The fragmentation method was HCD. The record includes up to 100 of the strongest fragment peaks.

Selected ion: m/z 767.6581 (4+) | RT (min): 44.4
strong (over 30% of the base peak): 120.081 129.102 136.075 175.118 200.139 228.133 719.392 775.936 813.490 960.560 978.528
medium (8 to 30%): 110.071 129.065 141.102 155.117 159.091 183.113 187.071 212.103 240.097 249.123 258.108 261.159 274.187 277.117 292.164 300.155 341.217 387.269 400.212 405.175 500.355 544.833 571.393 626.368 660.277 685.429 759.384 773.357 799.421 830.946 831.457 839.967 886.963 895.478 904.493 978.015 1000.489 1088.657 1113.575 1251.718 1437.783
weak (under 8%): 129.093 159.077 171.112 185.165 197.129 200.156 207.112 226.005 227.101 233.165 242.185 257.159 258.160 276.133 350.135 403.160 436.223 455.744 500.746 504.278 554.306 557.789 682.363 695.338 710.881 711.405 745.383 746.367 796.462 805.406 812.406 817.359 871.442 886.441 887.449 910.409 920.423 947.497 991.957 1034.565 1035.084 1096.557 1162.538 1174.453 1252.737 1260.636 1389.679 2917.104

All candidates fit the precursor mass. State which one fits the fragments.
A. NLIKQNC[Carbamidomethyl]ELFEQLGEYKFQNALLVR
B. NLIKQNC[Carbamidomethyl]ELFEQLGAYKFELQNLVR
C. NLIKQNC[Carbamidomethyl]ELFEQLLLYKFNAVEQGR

Best fit: A

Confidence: very high
Fragment annotation: immonium F (120.081) | immonium Y (136.075) | internal-GE-28 (159.077) | internal-LG (171.112) | y1 (175.118) | internal-GE (187.071) | a2 (200.139) | b2 (228.133) | internal-LF-28 (233.165) | internal-EQ-18 (240.097) | internal-IK (242.185) | internal-FE-28 (249.123) | y2-17 (257.159) | internal-EQ (258.108) | internal-LF (261.159) | y2 (274.187) | internal-FQ (276.133) | internal-FE (277.117) | internal-YK (292.164) | internal-LGE (300.155) | b3 (341.217) | internal-GEY (350.135) | y3 (387.269) | internal-C[Carbamidomethyl]EL (403.160) | internal-FEQ (405.175) | b7^2 (436.223) | y4 (500.355) | b8^2 (500.746) | y9^2 (544.833) | y5 (571.393) | y10^2 (626.368) | y11-17^2 (682.363) | y6 (685.429) | b11^2 (695.338) | y12-17^2 (710.881) | b6 (711.405) | y12^2 (719.392) | b12^2 (759.384) | y13^2 (775.936) | y7-17 (796.462) | y7 (813.490) | y14-17^2 (831.457) | y14^2 (839.967) | b7 (871.442) | y15-18^2 (895.478) | y15^2 (904.493) | y23^3 (947.497) | y8 (960.560) | y16^2 (978.015) | b8 (1000.489) | y17^2 (1034.565) | y9 (1088.657) | b9-17 (1096.557) | b9 (1113.575) | y10 (1251.718) | b10 (1260.636) | b11 (1389.679) | y12 (1437.783)